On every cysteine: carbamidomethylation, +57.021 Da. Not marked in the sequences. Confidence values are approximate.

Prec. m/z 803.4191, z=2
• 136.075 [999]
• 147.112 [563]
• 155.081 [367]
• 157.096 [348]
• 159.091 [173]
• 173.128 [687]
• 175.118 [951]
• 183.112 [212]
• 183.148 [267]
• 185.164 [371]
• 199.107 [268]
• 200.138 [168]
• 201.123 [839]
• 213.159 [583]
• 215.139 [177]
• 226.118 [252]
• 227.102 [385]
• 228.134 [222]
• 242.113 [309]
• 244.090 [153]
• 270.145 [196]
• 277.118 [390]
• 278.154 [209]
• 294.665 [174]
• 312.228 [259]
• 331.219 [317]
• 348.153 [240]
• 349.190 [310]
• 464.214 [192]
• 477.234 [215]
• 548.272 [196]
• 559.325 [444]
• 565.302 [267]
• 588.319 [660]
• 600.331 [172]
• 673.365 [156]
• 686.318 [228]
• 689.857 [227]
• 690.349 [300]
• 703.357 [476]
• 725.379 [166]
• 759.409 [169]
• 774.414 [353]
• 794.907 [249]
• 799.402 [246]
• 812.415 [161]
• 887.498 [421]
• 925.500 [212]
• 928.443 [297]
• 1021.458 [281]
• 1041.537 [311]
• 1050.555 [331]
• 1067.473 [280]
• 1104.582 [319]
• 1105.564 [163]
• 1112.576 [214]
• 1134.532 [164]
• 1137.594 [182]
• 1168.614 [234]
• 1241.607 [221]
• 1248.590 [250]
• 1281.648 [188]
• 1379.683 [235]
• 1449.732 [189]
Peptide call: SLFEAIELDQERR [0.99]
Modifications: none; Precursor error: +4.9 ppm; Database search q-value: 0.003; Measured neutral mass: 1604.824 Da; Stretches of unproven order: S1-L2, F3-E4, I6-D9, Q10-E11
Annotation: 173.13 -> a2, 175.12 -> y1, 183.11 -> b2-H2O, 201.12 -> b2, 331.22 -> y2, 348.15 -> int. FEA, 477.23 -> b4, 548.27 -> b5, 565.30 -> y9 2+, 588.32 -> y4, 686.32 -> y5-NH3, 794.91 -> prec-NH3 2+, 799.40 -> y6-NH3, 928.44 -> y7-NH3, 1041.54 -> y8-NH3, 1112.58 -> y9-NH3, 1241.61 -> y10-NH3

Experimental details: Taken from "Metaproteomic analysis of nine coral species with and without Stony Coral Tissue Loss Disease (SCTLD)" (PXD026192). The sample: organism: Dichocoenia stokesii; material: coral nubbin (tissue with skeleton). enzyme=trypsin. The measurements were made on Orbitrap Fusion Lumos.